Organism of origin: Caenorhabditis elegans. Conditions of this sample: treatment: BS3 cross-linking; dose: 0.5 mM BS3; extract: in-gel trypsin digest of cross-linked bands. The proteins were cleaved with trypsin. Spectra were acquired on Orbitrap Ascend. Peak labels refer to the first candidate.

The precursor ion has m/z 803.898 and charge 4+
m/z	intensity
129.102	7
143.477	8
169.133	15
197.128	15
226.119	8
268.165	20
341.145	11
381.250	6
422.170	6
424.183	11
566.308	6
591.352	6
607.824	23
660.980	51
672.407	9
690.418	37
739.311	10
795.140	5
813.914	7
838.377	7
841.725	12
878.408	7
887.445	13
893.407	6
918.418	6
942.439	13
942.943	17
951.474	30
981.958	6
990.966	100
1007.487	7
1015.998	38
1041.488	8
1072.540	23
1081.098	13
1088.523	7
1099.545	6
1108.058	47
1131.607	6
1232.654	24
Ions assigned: 129.10 [y1-H2O]; 169.13 [internal-VP-CO]; 197.13 [internal-VP]; 226.12 [internal-PQ]; 341.15 [internal-PQD]; 422.17 [y3]; 566.31 [b10++]; 591.35 [b5]; 607.82 [b11-H2O++]; 660.98 [y18+++]; 672.41 [b6-H2O]; 690.42 [b6]; 739.31 [y6]; 838.38 [y7]; 841.73 [y23+++]; 878.41 [y15++]; 942.44 [y17++]; 942.94 [y17++ isotope]; 951.47 [y8]; 981.96 [y18-H2O++]; 990.97 [y18++]; 1041.49 [y19++]; 1088.52 [y9]; 1131.61 [b10]; 1232.65 [b11]
Proposed peptide: KTIFTVPQDTTPGATSNDLHHLVSVMC(cam)DK (90%)
Modifications: carbamidomethylation on C27
Molecular formula: C138H222N38O46S2
Intensity explained: 67%
Protein match: Condensin complex subunit 1 (dpy-28, Q9U2M1)
Location: 1084-1112
Residues whose order the peaks leave open: K1-T5, P7-T10, G13-A14, T15-H20, S24-M26, C27-K29